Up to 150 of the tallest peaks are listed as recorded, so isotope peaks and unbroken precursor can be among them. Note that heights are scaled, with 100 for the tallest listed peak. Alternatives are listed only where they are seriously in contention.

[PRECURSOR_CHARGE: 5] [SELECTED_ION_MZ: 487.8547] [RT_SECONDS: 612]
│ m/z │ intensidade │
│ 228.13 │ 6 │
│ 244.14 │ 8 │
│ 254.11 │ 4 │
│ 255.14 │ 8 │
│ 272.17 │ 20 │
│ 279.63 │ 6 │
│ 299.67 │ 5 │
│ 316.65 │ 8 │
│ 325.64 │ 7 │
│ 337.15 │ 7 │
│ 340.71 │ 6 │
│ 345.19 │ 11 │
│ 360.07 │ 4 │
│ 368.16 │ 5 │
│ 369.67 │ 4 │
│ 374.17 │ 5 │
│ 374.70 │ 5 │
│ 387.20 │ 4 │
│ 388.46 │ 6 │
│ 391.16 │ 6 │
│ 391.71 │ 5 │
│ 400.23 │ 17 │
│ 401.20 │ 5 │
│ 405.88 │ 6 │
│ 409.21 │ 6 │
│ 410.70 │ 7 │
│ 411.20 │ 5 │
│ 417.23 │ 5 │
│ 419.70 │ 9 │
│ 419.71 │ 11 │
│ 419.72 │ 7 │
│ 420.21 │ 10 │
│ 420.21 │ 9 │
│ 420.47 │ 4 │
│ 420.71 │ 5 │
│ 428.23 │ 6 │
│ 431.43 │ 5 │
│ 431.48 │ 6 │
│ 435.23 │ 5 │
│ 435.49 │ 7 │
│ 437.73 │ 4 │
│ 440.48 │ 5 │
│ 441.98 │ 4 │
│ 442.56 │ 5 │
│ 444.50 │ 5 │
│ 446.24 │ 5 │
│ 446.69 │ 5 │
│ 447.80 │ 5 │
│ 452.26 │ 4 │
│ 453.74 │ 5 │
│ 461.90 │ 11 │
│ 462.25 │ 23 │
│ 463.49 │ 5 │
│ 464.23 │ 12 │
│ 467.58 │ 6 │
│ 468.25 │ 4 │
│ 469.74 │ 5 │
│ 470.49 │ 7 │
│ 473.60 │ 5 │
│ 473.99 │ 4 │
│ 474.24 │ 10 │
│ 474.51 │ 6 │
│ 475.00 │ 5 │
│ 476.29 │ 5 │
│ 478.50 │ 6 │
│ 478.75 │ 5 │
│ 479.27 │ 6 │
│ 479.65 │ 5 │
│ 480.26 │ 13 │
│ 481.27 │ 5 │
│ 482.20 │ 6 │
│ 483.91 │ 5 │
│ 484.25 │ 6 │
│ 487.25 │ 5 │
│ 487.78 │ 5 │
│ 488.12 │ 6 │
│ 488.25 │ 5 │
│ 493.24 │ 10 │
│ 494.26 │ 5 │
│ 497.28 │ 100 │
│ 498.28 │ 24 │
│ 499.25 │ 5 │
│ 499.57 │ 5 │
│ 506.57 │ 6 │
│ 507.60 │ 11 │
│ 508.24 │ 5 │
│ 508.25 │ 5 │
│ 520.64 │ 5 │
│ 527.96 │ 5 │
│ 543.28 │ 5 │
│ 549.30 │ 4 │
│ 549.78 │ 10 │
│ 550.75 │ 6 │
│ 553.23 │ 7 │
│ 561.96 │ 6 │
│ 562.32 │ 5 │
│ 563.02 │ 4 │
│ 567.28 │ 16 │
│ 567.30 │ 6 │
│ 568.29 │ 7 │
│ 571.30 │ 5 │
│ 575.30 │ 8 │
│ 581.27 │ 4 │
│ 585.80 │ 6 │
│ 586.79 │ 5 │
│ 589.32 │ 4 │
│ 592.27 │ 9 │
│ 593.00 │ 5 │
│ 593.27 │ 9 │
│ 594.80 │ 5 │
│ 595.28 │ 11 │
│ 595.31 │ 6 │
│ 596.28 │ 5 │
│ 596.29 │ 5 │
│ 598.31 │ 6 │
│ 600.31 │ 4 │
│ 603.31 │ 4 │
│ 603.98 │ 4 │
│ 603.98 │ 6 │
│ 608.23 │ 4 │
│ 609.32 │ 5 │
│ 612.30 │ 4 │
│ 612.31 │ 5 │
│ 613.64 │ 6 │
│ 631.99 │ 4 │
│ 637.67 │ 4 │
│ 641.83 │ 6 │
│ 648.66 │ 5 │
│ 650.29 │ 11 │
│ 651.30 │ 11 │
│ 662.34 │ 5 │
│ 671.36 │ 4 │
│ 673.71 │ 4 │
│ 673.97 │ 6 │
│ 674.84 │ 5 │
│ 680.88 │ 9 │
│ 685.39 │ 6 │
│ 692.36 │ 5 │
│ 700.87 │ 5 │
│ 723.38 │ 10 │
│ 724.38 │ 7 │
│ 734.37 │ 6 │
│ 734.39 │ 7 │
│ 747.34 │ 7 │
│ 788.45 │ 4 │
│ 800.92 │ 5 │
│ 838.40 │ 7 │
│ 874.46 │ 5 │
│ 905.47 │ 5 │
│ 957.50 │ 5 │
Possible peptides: {"SRTYSKDLFERKPNSEPQPR": "very high"}
Mods: none; Elemental formula: C105H167N33O34; Calculated monoisotopic mass: 2434.2353 Da; Matched intensity: 31%; Protein: Receptor-type tyrosine-protein phosphatase N2 (Ptprn2, P80560); Precursor neutral mass: 2434.237 Da; Order not shown by the fragments: S1-R2, L8-F9, E10-R11, K12-S15, P19-R20
Peak identities: b2 at 244.14 | y2-NH3 at 255.14 | y2 at 272.17 | b3 at 345.19 | y3 at 400.23 | b7-H2O(2+) at 410.70 | b7(2+) at 419.71 | b7(2+) 13C at 420.21 | b7(2+) 13C2 at 420.71 | b11(3+) at 461.90 | y4-H2O at 479.27 | y4-NH3 at 480.26 | precursor-H2O(5+) at 484.25 | y4 at 497.28 | y4 13C at 498.28 | b4 at 508.25 | b9(2+) at 549.78 | b5 at 595.28 | b5 13C at 596.29 | b15(3+) at 603.98 | b6 at 723.38 | b6 13C at 724.38 | y12-NH3(2+) at 734.37 | b7 at 838.40 | b15(2+) at 905.47

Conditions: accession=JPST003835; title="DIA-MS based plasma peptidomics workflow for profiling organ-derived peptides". Sample from Mus musculus. The sample: material: cerebellum; extract: endogenous peptide extract. No protease digestion was performed before the peptides were measured. Tandem mass spectra were obtained on timsTOF HT.